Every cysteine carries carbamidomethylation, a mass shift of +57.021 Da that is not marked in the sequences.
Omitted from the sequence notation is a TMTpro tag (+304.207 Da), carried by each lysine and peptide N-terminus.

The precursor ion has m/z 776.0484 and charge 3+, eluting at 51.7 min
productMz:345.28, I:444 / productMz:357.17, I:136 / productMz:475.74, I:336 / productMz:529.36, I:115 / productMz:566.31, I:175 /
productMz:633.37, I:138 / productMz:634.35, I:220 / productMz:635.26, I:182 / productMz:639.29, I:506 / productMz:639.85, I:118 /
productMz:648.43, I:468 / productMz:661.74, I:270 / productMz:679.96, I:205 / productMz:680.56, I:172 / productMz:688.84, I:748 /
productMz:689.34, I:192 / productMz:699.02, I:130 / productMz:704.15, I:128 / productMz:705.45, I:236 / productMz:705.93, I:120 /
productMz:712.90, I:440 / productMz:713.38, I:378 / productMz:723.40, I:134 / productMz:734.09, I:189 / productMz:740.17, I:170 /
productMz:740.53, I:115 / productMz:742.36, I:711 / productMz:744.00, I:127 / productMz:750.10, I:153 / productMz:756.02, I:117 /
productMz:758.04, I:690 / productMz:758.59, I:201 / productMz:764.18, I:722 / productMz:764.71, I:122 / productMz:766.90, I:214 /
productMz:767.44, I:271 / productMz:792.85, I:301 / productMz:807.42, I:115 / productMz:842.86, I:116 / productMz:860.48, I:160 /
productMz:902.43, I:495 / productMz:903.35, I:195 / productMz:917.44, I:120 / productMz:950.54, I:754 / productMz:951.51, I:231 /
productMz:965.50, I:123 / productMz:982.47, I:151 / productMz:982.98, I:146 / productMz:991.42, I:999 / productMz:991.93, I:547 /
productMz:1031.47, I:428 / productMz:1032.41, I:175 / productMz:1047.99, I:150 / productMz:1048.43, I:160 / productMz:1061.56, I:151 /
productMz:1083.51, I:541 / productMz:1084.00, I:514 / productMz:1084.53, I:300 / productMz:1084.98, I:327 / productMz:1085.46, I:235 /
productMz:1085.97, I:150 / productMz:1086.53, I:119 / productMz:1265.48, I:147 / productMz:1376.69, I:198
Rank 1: SHLAFGSGPHECPGQDIGR (almost certain)
PTMs: only the fixed ones; Elemental formula: C93[13C]7H153N29[15N]2O31S; Monoisotopic mass: 2325.1245 Da; Precursor mass error: -0.5 ppm; Backbone bonds with an ion: 11 of 18; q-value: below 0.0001; Protein match: Putative cytochrome P450 (KY5_1426c, A0A291Q4Q3); Position in protein: 359-377; Measured neutral mass: 2325.123 Da; Stretches of unproven order: S1-H2, S7-G8, P9-H10, P13-D16, G18-R19
Matched peaks: 345.28 y3, 357.17 b4^2, 475.74 b11^3, 529.36 b2, 633.37 y11^2, 648.43 b10^2, 705.45 y13^2, 712.90 b11^2, 734.09 y14^2, 742.36 y7, 792.85 b12^2, 807.42 y15^2, 842.86 y16^2, 860.48 b5, 902.43 y8, 903.35 y8 M+1, 917.44 b6, 982.47 b16-H2O^2, 991.42 b16^2, 1031.47 y9, 1032.41 y9 M+1, 1047.99 b17^2, 1061.56 b8, 1265.48 y11

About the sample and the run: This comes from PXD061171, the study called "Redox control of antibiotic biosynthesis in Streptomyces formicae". The biological source of the sample is Streptomyces formicae. Recorded for this sample: material: whole-cell biomass; medium: SFM agar; time: 5 days growth. The protease here was trypsin. Mass spectrometer: Orbitrap Eclipse. Fragmentation method: CID. Fragment tolerance: 0.5 m/z.